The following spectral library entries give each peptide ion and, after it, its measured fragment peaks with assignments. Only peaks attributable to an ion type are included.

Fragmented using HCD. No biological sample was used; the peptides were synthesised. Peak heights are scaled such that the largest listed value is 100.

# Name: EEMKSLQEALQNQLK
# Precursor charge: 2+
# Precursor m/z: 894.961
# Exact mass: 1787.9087
| 129.102 | 18 | <y(1)-H2O>
| 147.112 | 5 | <y(1)>
| 259.092 | 13 | <b(2)>
| 260.143 | 13 | <MK internal>
| 260.196 | 6 | <y(2)>
| 390.133 | 5 | <b(3)>
| 500.216 | 2 | <b(4)-H2O>
| 502.299 | 12 | <y(4)>
| 518.229 | 4 | <b(4)>
| 587.247 | 5 | <b(5)-H2O>
| 605.261 | 7 | <b(5)>
| 613.335 | 2 | <y(5)-NH3>
| 630.355 | 11 | <y(5)>
| 701.344 | 4 | <b(12)(2+)>
| 718.338 | 7 | <b(6)>
| 743.443 | 10 | <y(6)>
| 765.367 | 6 | <b(13)(2+)>
| 765.920 | 29 | <y(13)(2+)>
| 813.397 | 3 | <b(14)-NH3(2+)>
| 814.477 | 14 | <y(7)>
| 821.912 | 5 | <b(14)(2+)>
| 828.398 | 3 | <b(7)-H2O>
| 830.444 | 4 | <y(14)(2+)>
| 846.405 | 5 | <b(7)>
| 885.955 | 100 | <precursor-H2O(2+)>
| 943.524 | 17 | <y(8)>
| 957.429 | 3 | <b(8)-H2O>
| 975.443 | 5 | <b(8)>
| 1028.467 | 2 | <b(9)-H2O>
| 1046.489 | 4 | <b(9)>
| 1054.553 | 7 | <y(9)-NH3>
| 1071.577 | 23 | <y(9)>
| 1141.547 | 3 | <b(10)-H2O>
| 1159.576 | 5 | <b(10)>
| 1184.657 | 16 | <y(10)>
| 1253.677 | 3 | <y(11)-H2O>
| 1271.693 | 39 | <y(11)>
| 1287.637 | 5 | <b(11)>
| 1399.787 | 4 | <y(12)>
| 1401.658 | 2 | <b(12)>
| 1529.732 | 4 | <b(13)>
| 1530.811 | 3 | <y(13)>
| 1642.813 | 3 | <b(14)>
Conf.: firm, 99%

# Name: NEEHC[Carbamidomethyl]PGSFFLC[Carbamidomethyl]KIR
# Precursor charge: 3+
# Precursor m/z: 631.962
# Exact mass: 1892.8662
| 110.071 | 25 | <Imm-H>
| 120.081 | 100 | <Imm-F>
| 133.042 | 11 | <Imm-C(cam)>
| 175.119 | 37 | <y(1)>
| 216.097 | 19 | <a(2)>
| 244.092 | 17 | <b(2)>
| 267.108 | 8 | <EH internal>
| 288.202 | 12 | <y(2)>
| 288.666 | 9 | <y(4)(2+)>
| 298.096 | 18 | <HC[Carbamidomethyl] internal>
| 345.211 | 10 | <y(5)(2+)>
| 416.299 | 20 | <y(3)>
| 418.745 | 10 | <y(6)(2+)>
| 427.139 | 10 | <EHC[Carbamidomethyl] internal>
| 492.278 | 11 | <y(7)(2+)>
| 510.192 | 10 | <b(4)>
| 559.306 | 9 | <y(4)-NH3>
| 576.330 | 75 | <y(4)>
| 612.827 | 23 | <y(10)(2+)>
| 626.285 | 10 | <precursor-NH3(3+)>
| 670.225 | 22 | <b(5)>
| 689.414 | 68 | <y(5)>
| 692.848 | 15 | <y(11)(2+)>
| 693.354 | 15 | <y(11)(2+) iso1>
| 761.376 | 10 | <y(12)(2+)>
| 836.481 | 43 | <y(6)>
| 893.317 | 19 | <b(8)-H2O>
| 911.336 | 12 | <b(8)>
| 983.544 | 17 | <y(7)>
| 1058.401 | 14 | <b(9)>
| 1224.661 | 28 | <y(10)>
Conf.: firm, 99%

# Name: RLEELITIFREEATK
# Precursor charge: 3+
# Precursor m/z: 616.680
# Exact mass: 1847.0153
| 120.081 | 10 | <Imm-F>
| 129.102 | 26 | <y(1)-H2O>
| 130.086 | 12 | <y(1)-NH3>
| 147.113 | 30 | <y(1)>
| 243.134 | 15 | <LE internal>
| 248.160 | 16 | <y(2)>
| 319.199 | 8 | <y(3)>
| 497.272 | 8 | <y(8)(2+)>
| 547.791 | 14 | <y(9)(2+)>
| 610.675 | 62 | <precursor-H2O(3+)>
| 641.368 | 29 | <b(5)>
| 700.897 | 14 | <b(11)(2+)>
| 754.447 | 14 | <b(6)>
| 765.425 | 46 | <b(12)(2+)>
| 800.939 | 54 | <b(13)(2+)>
| 837.474 | 20 | <b(7)-H2O>
| 842.454 | 11 | <b(14)-H2O(2+)>
| 842.954 | 14 | <b(14)-NH3(2+)>
| 851.465 | 100 | <b(14)(2+)>
| 855.491 | 12 | <b(7)>
| 880.455 | 11 | <y(7)>
| 993.534 | 8 | <y(8)>
| 1094.576 | 9 | <y(9)>
Conf.: firm, 99%